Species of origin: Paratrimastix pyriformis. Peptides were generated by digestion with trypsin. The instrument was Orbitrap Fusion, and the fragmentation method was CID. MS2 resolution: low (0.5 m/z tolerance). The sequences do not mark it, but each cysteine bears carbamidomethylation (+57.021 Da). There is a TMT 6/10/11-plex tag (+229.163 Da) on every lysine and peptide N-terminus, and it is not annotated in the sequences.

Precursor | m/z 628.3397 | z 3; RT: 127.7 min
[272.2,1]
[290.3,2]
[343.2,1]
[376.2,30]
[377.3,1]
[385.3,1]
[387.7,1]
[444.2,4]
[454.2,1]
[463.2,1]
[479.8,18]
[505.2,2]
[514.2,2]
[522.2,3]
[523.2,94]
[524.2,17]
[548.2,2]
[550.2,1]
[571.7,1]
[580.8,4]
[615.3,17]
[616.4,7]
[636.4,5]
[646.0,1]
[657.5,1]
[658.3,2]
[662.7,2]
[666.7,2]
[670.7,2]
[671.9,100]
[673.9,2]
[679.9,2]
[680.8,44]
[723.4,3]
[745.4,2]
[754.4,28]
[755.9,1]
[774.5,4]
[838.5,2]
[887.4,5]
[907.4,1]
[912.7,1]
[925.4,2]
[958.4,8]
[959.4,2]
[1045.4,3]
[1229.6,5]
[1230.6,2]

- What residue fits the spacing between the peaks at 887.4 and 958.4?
  Taking the difference yields 71.0, in agreement with alanine (A), residue mass 71.0.

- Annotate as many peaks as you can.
  376.2 = y(1), 636.4 = y(3), 723.4 = y(4), 925.4 = y(6), 774.5 = b(4), 887.4 = b(5), 444.2 = b(5)++, 958.4 = b(6), 479.8 = b(6)++, 1045.4 = b(7), 580.8 = b(8)++, 680.8 = b(10)++, 754.4 = b(11)++, 1229.6 = b(9)-H2O, 615.3 = b(9)-H2O++, 671.9 = b(10)-H2O++, 745.4 = b(11)-H2O++, 523.2 = y(2) or b(7)++, 377.3 = y(1) 13C, 959.4 = b(6) 13C, 1230.6 = b(9)-H2O 13C

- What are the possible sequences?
  YSM[Oxidation]FLASDSLFK - confident, 99%

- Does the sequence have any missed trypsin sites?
  Zero.

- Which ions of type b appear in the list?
  b4, b5, b6, b7, b8, b10 and b11.

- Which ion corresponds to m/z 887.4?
  The signal at m/z 887.4 corresponds to b(5), namely the first 5 residues (YSMFL), charge 1+.

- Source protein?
  60S ribosomal protein L10a (PAPYR_5675, A0ABQ8UKK6), residues 111 to 122.